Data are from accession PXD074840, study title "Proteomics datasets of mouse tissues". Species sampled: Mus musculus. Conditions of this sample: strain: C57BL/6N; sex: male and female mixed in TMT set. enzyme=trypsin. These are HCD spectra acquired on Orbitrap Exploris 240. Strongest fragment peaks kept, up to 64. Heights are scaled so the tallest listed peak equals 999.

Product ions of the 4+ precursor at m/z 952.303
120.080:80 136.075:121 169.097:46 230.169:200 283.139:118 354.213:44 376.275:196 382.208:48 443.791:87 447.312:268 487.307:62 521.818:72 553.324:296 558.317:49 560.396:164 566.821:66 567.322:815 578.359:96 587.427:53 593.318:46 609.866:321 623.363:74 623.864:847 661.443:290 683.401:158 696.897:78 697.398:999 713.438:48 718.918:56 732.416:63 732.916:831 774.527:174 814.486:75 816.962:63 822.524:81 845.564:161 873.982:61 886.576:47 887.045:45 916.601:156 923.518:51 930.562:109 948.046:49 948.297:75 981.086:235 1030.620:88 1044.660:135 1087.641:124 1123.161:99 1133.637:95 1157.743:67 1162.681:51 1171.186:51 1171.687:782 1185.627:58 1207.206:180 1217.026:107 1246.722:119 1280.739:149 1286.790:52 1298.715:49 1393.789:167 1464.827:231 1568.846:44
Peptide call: [+229.1629]-K[+229.1629]LGESC[+57.0215]IFAPANVTSEK[+229.1629]EIQAALTLAK[+229.1629] (99%)
Modified residues: a TMT 6/10/11-plex tag on the N-terminus, a TMT 6/10/11-plex tag on K1, carbamidomethylation on C6, a TMT 6/10/11-plex tag on K17 and a TMT 6/10/11-plex tag on K27
Share of listed intensity explained: 82%
Cleavages seen: 24 of 26
Source protein: 3-hydroxyacyl-CoA dehydrogenase type-2 (Hsd17b10, O08756)
Position in protein: 53-79
Taxon: Mus musculus
Precursor neutral mass: 3805.183 Da
Residues the ladder does not order: L2-E4
Fragment annotation: immonium F (120.080) | int AP (169.097) | tag ion (230.169) | int PAN (283.139) | y1 (376.275) | int PANV (382.208) | b4 2+ (443.791) | y2 (447.312) | b5 2+ (487.307) | b6-H2O 2+ (558.317) | y3 (560.396) | b6 2+ (567.322) | b1 (587.427) | b7 2+ (623.864) | y4 (661.443) | b8 2+ (697.398) | b9 2+ (732.916) | y5 (774.527) | b11 2+ (816.962) | y11 2+ (822.524) | y6 (845.564) | b12 2+ (873.982) | b4 (886.576) | y12 2+ (887.045) | y7 (916.601) | b13 2+ (923.518) | y13 2+ (930.562) | precursor-NH3 4+ (948.046) | precursor-NH3 4+ 13C (948.297) | y14 2+ (981.086) | y15 2+ (1030.620) | y8 (1044.660) | y16 2+ (1087.641) | y17 2+ (1123.161) | b6 (1133.637) | y9 (1157.743) | y18-H2O 2+ (1162.681) | y18 2+ (1171.687) | y19 2+ (1207.206) | b7 (1246.722) | y20 2+ (1280.739) | y10 (1286.790) | b8 (1393.789) | b9 (1464.827)